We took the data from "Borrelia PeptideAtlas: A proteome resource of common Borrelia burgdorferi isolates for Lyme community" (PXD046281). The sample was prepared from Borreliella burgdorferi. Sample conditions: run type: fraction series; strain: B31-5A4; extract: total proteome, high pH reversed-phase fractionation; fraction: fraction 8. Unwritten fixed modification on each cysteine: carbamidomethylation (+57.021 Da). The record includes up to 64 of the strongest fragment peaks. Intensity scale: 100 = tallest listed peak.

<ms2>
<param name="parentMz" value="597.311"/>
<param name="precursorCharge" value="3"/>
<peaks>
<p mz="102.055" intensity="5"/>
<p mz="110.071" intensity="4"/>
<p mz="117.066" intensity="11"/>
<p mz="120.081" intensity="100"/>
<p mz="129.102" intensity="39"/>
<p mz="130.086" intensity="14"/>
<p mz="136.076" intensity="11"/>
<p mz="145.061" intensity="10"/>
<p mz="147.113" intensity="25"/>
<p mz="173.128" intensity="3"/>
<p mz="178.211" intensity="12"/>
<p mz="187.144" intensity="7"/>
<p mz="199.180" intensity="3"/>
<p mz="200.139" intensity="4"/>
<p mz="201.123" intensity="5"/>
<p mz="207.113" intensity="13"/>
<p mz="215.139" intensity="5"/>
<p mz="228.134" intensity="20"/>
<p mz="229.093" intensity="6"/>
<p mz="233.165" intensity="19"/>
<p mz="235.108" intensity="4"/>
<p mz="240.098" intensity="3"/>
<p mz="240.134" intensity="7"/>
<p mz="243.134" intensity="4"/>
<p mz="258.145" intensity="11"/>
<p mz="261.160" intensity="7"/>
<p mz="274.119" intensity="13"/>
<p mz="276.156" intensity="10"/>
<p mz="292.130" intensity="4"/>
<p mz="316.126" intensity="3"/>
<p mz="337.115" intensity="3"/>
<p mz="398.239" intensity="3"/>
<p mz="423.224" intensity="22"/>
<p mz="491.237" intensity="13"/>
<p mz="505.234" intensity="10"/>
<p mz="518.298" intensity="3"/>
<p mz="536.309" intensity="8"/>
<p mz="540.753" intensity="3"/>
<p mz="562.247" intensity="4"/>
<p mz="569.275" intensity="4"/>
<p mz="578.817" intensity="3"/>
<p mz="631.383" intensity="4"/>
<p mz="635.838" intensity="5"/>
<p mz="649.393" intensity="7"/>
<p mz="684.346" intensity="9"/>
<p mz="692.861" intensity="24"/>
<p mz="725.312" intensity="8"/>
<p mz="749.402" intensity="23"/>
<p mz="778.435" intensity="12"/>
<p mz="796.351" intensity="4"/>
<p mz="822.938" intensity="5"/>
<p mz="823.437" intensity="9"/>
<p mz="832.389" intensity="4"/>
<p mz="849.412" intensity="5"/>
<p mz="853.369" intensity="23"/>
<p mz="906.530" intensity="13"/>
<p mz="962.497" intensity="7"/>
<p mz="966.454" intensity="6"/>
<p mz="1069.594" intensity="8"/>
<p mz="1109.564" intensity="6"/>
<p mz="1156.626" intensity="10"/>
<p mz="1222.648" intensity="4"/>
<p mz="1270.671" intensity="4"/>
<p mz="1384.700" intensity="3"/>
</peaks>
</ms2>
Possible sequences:
  GSFLNNSYKELIFEK selected as M+1 (90%)
Modifications: none | Elemental formula: C83H125N19O25 | Intensity explained: 76% | Bond coverage: 13 of 14 | Stretches of unproven order: G1-S2
Peak identities: y1 147.113 | y2 276.156 | y3 423.224 | y4 536.309 | y5 649.393 | y6 778.435 | y7 906.530 | y8 1069.594 | y9 1156.626 | y9²⁺ 578.817 | y10 1270.671 | y10²⁺ 635.838 | y11²⁺ 692.861 | y12²⁺ 749.402 | y13²⁺ 822.938 | b2 145.061 | b3 292.130 | y1-H2O 129.102 | y1-NH3 130.086 | y2-H2O 258.145 | y4-H2O 518.298 | y5-H2O 631.383 | y11-NH3²⁺ 684.346 | b3-H2O 274.119 | a2 117.066 | int(LN-CO) 200.139 | int(SF-CO) 207.113 | int(EL-CO) 215.139 | int(LN) 228.134 | int(NN) 229.093 | int(FL-CO) 233.165 | int(SF) 235.108 | int(EL) 243.134 | int(FL) 261.160 | int(NNS) 316.126 | imm E 102.055 | imm F 120.081 | imm Y 136.076 | y13²⁺ iso1 823.437